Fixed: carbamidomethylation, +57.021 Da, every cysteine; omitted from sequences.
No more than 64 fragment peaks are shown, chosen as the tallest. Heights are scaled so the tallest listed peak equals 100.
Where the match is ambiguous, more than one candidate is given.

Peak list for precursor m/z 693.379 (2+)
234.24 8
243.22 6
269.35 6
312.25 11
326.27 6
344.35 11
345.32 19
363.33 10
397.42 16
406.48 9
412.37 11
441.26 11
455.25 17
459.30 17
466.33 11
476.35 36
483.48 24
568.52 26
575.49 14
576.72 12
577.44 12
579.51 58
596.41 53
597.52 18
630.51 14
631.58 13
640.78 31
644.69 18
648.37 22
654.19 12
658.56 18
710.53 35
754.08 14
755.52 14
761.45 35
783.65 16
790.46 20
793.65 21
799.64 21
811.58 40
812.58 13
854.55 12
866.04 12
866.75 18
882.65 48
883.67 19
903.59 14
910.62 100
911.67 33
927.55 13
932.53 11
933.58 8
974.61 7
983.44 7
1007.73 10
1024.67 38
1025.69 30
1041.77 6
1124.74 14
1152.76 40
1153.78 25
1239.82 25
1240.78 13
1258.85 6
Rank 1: [+27.9949]-RVQALNTVNQSK, 80% or other, 20%
Explained peaks: 234.24 (y2), 344.35 (y3-H2O), 345.32 (y3-NH3), 406.48 (b7^2), 412.37 (b3), 459.30 (y4-NH3), 466.33 (b4-NH3), 476.35 (y4), 483.48 (b4), 575.49 (y5), 579.51 (b5-NH3), 596.41 (b5), 597.52 (b5 isotope), 710.53 (b6), 790.46 (y7), 811.58 (b7), 812.58 (b7 isotope), 903.59 (y8), 910.62 (b8), 911.67 (b8 isotope), 974.61 (y9), 1007.73 (b9-NH3), 1024.67 (b9), 1025.69 (b9 isotope), 1124.74 (a10), 1152.76 (b10), 1153.78 (b10 isotope), 1239.82 (b11), 1240.78 (b11 isotope)

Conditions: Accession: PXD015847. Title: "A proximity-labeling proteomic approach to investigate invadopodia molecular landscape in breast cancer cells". The sample material stems from Homo sapiens. The sample: strain: MDA-MB-231; material: cells; extract: avidin pulldown of biotinylated proteins. Proteins were subjected to digestion with trypsin. Measured on LTQ Orbitrap Velos. Expect fragment mass errors of up to 0.5 m/z.